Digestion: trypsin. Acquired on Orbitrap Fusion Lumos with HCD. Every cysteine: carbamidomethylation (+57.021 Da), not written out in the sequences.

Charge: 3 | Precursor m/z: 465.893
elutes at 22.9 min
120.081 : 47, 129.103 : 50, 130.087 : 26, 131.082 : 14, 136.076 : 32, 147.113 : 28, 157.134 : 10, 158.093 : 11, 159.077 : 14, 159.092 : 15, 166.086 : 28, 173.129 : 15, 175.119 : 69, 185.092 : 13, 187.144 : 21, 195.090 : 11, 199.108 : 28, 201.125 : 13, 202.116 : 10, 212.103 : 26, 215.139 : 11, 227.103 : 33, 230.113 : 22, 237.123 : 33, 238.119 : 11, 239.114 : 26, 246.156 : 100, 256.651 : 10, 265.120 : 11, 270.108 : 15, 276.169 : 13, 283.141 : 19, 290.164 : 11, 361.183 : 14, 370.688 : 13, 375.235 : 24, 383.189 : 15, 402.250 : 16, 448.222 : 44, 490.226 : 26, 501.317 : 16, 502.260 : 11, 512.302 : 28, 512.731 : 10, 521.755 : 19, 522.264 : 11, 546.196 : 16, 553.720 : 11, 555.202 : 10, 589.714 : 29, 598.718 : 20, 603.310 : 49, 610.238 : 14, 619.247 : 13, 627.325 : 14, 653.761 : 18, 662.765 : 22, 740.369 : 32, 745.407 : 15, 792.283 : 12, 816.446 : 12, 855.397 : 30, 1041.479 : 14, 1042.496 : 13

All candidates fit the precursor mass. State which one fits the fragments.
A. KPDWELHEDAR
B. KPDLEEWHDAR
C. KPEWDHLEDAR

Option C.

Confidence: secure
Peak identities: 175.12 is y1; 246.16 is y2; 361.18 is y3; 490.23 is y4; 603.31 is y5; 740.37 is y6; 370.69 is y6++; 855.40 is y7; 1041.48 is y8; 158.09 is y1-NH3; 512.73 is y8-NH3++; 159.09 is imm W